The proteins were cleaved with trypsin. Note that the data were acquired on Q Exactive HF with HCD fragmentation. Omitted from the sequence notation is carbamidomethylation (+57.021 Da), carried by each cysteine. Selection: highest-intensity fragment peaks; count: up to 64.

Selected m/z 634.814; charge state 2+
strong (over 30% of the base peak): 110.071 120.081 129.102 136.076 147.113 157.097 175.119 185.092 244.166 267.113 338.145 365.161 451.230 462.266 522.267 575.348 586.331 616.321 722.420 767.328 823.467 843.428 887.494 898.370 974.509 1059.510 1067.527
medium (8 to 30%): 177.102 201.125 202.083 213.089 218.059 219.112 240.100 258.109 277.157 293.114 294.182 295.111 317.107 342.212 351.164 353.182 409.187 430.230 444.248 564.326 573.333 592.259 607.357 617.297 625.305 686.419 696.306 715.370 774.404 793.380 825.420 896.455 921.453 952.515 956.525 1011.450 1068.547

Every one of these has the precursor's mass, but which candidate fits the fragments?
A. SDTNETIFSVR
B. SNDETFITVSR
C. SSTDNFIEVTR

Which one? B, SNDETFITVSR.

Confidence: 0.90
Peak labels: y1+ at 175.119 | y4+ at 462.266 | y5+ at 575.348 | y6+ at 722.420 | y7+ at 823.467 | y8+ at 952.515 | y9+ at 1067.527 | b2+ at 202.083 | b3+ at 317.107 | immonium F at 120.081